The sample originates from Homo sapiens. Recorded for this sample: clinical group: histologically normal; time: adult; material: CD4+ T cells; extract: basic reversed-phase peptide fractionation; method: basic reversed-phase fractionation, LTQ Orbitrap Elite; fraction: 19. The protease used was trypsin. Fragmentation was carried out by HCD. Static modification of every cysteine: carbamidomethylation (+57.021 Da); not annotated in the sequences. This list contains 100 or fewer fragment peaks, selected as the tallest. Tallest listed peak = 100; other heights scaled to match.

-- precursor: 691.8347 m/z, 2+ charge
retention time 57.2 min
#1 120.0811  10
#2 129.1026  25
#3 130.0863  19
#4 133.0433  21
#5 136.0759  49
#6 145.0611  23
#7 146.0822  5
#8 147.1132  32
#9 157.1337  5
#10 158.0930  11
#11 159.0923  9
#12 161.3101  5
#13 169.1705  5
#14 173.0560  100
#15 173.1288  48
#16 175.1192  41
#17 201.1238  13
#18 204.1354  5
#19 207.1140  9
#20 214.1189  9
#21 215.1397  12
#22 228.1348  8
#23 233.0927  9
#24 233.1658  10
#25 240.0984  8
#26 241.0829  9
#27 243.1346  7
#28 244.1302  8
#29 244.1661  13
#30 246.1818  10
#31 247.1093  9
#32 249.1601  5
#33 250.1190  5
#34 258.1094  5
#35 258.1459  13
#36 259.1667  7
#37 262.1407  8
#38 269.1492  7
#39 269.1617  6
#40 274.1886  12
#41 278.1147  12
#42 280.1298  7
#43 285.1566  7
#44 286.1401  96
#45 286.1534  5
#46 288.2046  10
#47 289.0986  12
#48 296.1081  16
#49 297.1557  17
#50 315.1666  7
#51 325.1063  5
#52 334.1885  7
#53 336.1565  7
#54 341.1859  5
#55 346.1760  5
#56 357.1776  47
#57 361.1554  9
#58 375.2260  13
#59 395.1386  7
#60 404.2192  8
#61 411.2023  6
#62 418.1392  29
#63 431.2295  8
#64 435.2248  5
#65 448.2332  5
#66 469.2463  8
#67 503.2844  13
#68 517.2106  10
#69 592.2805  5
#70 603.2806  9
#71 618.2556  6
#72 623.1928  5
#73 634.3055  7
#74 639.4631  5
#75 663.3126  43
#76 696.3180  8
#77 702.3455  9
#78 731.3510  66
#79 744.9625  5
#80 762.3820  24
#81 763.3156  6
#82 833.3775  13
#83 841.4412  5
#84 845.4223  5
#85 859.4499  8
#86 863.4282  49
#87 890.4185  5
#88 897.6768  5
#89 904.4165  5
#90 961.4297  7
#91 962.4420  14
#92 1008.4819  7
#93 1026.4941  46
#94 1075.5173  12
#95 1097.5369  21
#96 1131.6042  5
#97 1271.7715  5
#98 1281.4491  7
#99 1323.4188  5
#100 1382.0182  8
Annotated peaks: 147.1132 -> y1, 246.1818 -> y2, 375.2260 -> y3, 503.2844 -> y4, 663.3126 -> y5, 762.3820 -> y6, 863.4282 -> y7, 1026.4941 -> y8, 1097.5369 -> y9, 173.0560 -> b1, 286.1401 -> b2, 357.1776 -> b3, 129.1026 -> y1-18, 130.0863 -> y1-17, 845.4223 -> y7-18, 1008.4819 -> y8-18, 603.2806 -> b5-18, 702.3455 -> b6-18, 145.0611 -> a1, 258.1459 -> a2, 173.1288 -> internal-TV-28, 201.1238 -> internal-TV, 240.0984 -> internal-QE-18, 258.1094 -> internal-QE, 289.0986 -> internal-CQ, 336.1565 -> internal-AYT, 361.1554 -> internal-TVC, 418.1392 -> internal-CQE, 435.2248 -> internal-AYTV, 517.2106 -> internal-VCQE, 133.0433 -> immonium C(cam), 136.0759 -> immonium Y
Possible identities:
1. (+43.01)-ELAYTVCQEVK | 0.99
Modifications: carbamylation on the N-terminus; Chemical formula: C59H95N15O21S; Precursor error: +0.1 ppm; Share of listed intensity explained: 57%; Cleavages seen: 10 of 10; Protein match: Tryptophan--tRNA ligase, mitochondrial (WARS2, Q9UGM6); Location: 344-354; Protein's organism: Homo sapiens; Observed mass: 1381.655 Da; Order taken from the database: none